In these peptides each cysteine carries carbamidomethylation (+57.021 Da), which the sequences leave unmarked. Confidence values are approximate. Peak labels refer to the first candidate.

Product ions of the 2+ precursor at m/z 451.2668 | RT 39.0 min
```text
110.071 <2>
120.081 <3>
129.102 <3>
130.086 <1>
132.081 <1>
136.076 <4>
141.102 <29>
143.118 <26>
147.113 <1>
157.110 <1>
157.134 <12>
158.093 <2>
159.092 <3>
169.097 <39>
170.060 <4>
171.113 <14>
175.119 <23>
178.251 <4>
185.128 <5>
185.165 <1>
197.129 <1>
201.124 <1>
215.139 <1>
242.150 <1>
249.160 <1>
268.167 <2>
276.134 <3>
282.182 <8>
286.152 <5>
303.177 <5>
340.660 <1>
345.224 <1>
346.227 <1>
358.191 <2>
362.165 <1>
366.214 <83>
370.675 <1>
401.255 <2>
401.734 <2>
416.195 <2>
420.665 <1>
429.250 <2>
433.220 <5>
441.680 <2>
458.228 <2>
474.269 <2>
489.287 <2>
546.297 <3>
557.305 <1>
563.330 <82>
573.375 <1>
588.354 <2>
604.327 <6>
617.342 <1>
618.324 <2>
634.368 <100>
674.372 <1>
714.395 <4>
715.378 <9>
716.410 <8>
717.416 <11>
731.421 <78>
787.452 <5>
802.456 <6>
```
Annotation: 634.368 -> y5, 366.214 -> y6++, 563.330 -> y4, 731.421 -> y6, 169.097 -> internal-AP, 141.102 -> internal-AP-CO, 143.118 -> a2, 175.119 -> y1, 171.113 -> b2, 157.134 -> internal-AI-CO, 282.182 -> internal-PAI, 802.456 -> y7, 303.177 -> y2, 433.220 -> y3-NH3, 185.128 -> internal-AI, 286.152 -> y2-NH3, 714.395 -> y6-NH3, 276.134 -> internal-FQ, 120.081 -> imm(F), 158.093 -> y1-NH3, 401.734 -> y7++, 429.250 -> internal-PAIF, 268.167 -> b3, 557.305 -> internal-PAIFQ, 157.110 -> y1-H2O, 617.342 -> y5-NH3
Peptide: VAPAIFQR (prob. 99%)
Bonds covered: 6 of 7 | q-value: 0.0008 | Neutral mass: 900.519 Da

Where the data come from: Sample from Moorella thermoacetica ATCC 39073. Experimental condition: strain: ATCC 39073. The proteins had been digested by trypsin. The spectra come from Orbitrap Fusion Lumos, and fragmentation was by HCD.